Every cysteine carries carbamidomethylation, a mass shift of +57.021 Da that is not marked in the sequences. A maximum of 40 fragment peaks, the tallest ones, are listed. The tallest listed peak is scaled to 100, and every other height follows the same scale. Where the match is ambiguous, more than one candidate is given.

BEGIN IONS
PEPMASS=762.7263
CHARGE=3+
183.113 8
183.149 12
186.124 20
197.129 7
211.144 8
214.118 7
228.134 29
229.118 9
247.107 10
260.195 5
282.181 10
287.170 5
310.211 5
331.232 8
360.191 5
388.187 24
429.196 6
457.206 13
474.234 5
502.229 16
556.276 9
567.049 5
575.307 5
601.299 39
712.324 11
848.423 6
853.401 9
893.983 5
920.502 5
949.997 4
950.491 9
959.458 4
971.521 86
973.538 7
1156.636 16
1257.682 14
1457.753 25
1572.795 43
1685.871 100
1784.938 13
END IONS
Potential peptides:
* (-17.03)-QYLNVLDAETGKPIWEDAIK, 99%
Modifications: cyclisation to pyroglutamate on the N-terminus | Chemical formula: C105H160N24O33 | Mass error: -0.4 ppm | Intensity explained: 84% | Measured neutral mass: 2285.157 Da | Residues whose order the peaks leave open: Q1-L3, A8-E9, G11-K12, P13-W15, E16-D17, I19-K20
Peak assignments: y15 1685.871 | y8 971.521 | y14 1572.795 | b5 601.299 | LN internal 228.134 | y13 1457.753 | b3 388.187 | GK internal 186.124 | b4 502.229 | y10 1156.636 | y11 1257.682 | y16 1784.938 | PI-CO internal 183.149 | a2 247.107 | y17^2 isotope 950.491 | LD internal 229.118 | y3 331.232 | PI internal 211.144 | NV internal 214.118 | LDAE internal 429.196 | a3 360.191 | a4 474.234 | y5 575.307 | y2 260.195 | TGK internal 287.170 | y17^2 949.997

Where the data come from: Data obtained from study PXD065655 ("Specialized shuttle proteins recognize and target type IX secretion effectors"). Origin (species): Flavobacterium johnsoniae. Enzyme: trypsin. The spectra were recorded on Q Exactive Plus. Peaks come from MaxQuant's processed lists, in which most multiply charged fragments are given as 1+.